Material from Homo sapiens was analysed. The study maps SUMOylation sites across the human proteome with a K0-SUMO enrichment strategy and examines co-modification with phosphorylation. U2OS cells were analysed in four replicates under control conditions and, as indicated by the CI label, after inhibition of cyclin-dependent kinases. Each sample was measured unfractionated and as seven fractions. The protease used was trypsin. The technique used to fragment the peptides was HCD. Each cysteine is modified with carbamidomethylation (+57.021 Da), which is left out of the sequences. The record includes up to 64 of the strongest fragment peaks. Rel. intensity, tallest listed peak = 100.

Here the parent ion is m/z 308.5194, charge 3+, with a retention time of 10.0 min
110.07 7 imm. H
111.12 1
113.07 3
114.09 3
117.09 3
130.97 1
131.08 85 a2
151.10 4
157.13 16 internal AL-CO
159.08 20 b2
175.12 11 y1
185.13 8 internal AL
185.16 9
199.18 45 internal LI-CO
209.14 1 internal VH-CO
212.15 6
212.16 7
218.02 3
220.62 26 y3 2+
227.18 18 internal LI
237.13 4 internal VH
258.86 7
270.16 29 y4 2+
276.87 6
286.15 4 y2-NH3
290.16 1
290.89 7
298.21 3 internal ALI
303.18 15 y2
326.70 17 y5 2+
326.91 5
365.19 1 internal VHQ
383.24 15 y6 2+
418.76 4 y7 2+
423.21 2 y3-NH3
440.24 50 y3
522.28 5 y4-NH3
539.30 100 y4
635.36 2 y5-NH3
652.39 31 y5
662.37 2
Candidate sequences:
- SALIVHQR (confidence 0.99)
Molecular formula: C40H70N14O11
Error: +1.6 ppm
Observed mass: 922.536 Da